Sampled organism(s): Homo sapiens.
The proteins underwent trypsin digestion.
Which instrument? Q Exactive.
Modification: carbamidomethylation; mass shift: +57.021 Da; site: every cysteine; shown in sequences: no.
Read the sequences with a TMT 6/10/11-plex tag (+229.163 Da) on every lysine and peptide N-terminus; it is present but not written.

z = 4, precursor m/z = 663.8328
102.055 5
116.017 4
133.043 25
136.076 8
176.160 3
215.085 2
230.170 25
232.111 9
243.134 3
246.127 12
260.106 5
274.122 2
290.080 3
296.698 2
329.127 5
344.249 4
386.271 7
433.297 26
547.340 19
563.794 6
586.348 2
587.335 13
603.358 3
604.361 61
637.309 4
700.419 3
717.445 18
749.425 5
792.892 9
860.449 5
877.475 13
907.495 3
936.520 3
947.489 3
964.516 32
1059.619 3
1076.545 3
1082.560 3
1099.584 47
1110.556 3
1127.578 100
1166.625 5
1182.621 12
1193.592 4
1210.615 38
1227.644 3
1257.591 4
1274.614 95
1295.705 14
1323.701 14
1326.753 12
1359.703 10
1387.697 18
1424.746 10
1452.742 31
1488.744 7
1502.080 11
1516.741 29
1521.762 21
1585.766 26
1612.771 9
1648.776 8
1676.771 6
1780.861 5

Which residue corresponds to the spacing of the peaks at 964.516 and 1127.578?
Difference 163.062, in line with tyrosine (Y) (residue mass 163.063).

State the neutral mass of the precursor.
Result 2651.302 Da; calc: (m/z − 1.00728) × 4.

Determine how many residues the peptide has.
Peptide length = 19 residues.

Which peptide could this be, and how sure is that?
1) RPHETGGYM[Oxidation]LECVCLGNGK (99%)

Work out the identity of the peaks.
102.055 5 immonium E
116.017 4 ?
133.043 25 immonium C(cam)
136.076 8 immonium Y
176.160 3 ?
215.085 2 ?
230.170 25 tag ion
232.111 9 internal CV-CO
243.134 3 internal LE
246.127 12 internal CL-CO
260.106 5 internal CV
274.122 2 internal CL
290.080 3 internal EC
296.698 2 ?
329.127 5 ?
344.249 4 ?
386.271 7 b1
433.297 26 y2
547.340 19 y3
563.794 6 ?
586.348 2 y4-H2O
587.335 13 y4-NH3
603.358 3 b3-NH3
604.361 61 y4
637.309 4 ?
700.419 3 y5-NH3
717.445 18 y5
749.425 5 b4
792.892 9 ?
860.449 5 y6-NH3
877.475 13 y6
907.495 3 b6
936.520 3 a7
947.489 3 b7-NH3
964.516 32 b7
1059.619 3 ?
1076.545 3 ?
1082.560 3 ?
1099.584 47 a8
1110.556 3 b8-NH3
1127.578 100 b8
1166.625 5 ?
1182.621 12 ?
1193.592 4 ?
1210.615 38 b9-CH4SO
1227.644 3 ?
1257.591 4 b9-NH3
1274.614 95 b9
1295.705 14 ?
1323.701 14 b10-CH4SO
1326.753 12 ?
1359.703 10 a10
1387.697 18 b10
1424.746 10 ?
1452.742 31 b11-CH4SO
1488.744 7 a11
1502.080 11 ?
1516.741 29 b11
1521.762 21 ?
1585.766 26 ?
1612.771 9 b12-CH4SO
1648.776 8 a12
1676.771 6 b12
1780.861 5 ?

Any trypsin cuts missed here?
The peptide contains none.

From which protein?
Fibronectin (FN1, P02751), residues 156 to 174.

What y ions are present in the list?
y2, y3, y4, y5 and y6.